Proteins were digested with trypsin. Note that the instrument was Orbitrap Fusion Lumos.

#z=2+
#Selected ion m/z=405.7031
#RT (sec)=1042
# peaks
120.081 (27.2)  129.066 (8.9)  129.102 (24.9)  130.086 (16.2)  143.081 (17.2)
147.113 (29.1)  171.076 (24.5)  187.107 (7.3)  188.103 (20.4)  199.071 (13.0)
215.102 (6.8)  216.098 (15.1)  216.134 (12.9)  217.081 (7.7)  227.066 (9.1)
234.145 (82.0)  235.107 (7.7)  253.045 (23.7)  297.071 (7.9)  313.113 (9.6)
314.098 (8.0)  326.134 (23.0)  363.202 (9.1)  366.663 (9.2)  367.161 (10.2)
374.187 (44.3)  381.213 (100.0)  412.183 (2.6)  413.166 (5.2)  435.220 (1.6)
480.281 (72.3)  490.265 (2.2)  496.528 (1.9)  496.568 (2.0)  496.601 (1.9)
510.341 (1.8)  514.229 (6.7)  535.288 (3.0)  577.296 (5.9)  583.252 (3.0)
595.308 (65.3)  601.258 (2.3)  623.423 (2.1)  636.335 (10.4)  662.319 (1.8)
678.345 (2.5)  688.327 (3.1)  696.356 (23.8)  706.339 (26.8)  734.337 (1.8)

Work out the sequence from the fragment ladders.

From precursor m/z 405.7031 and charge 2+, the neutral mass comes to 809.392 Da.

In the y series, reading runs from the C-terminus and begins at water plus a proton (19.018):
y1 147.113: +128.095 = K
y2 234.145: +87.032 = S
y3 381.213: +147.068 = F
y4 480.281: +99.068 = V
y5 595.308: +115.027 = D
y6 696.356: +101.048 = T
Last y ion to MH+: 114.04 = N

The matched peptide is NTDVFSK, calculated mass 809.392 Da.

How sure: 99%
Peak assignments: 120.081 immonium F, 129.102 y1-H2O, 130.086 y1-NH3, 147.113 y1, 187.107 internal-DV-CO, 188.103 a2, 199.071 b2-NH3, 215.102 internal-DV, 216.098 b2, 216.134 y2-H2O, 217.081 internal-TD, 234.145 y2, 235.107 internal-FS, 313.113 b3-H2O, 314.098 b3-NH3, 363.202 y3-H2O, 381.213 y3, 412.183 b4-H2O, 413.166 b4-NH3, 480.281 y4, 577.296 y5-H2O, 595.308 y5, 678.345 y6-H2O, 696.356 y6